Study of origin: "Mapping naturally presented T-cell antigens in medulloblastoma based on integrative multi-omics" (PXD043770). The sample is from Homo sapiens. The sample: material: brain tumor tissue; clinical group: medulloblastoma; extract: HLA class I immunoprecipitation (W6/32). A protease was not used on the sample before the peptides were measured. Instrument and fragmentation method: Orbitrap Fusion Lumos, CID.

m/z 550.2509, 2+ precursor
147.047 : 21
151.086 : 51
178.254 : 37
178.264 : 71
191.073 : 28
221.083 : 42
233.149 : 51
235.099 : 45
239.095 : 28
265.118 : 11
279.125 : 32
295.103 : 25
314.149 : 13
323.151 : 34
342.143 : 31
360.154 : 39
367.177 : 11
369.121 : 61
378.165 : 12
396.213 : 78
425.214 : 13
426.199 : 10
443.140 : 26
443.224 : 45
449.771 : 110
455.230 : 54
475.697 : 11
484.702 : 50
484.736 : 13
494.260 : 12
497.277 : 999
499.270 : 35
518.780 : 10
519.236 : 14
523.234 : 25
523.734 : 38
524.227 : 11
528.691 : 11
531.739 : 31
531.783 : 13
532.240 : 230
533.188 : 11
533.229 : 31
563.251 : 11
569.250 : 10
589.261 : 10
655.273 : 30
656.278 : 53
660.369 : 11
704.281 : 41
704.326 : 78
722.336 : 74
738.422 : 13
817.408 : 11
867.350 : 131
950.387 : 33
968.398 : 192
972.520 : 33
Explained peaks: 233.149 is y2 +TL; 396.213 is y3 +Y; 722.336 is y6 +PND; 378.165 is b3 +ETF; 589.261 is b5 +PN; 704.281 is b6 +D; 867.350 is b7 +Y; 968.398 is b8 +T; 704.326 is y6-H2O; 360.154 is b3-H2O; 950.387 is b8-H2O
Sequences that fit:
  ETFPNDYTL 99%
Elemental formula: C50H70N10O18
Monoisotopic mass: 1098.4870 Da
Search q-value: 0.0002
From protein: 1-phosphatidylinositol 4,5-bisphosphate phosphodiesterase gamma-2 (PLCG2, P16885)
Residues: 567-575
Measured neutral mass: 1098.487 Da
Order not shown by the fragments: E1-F3, P4-N5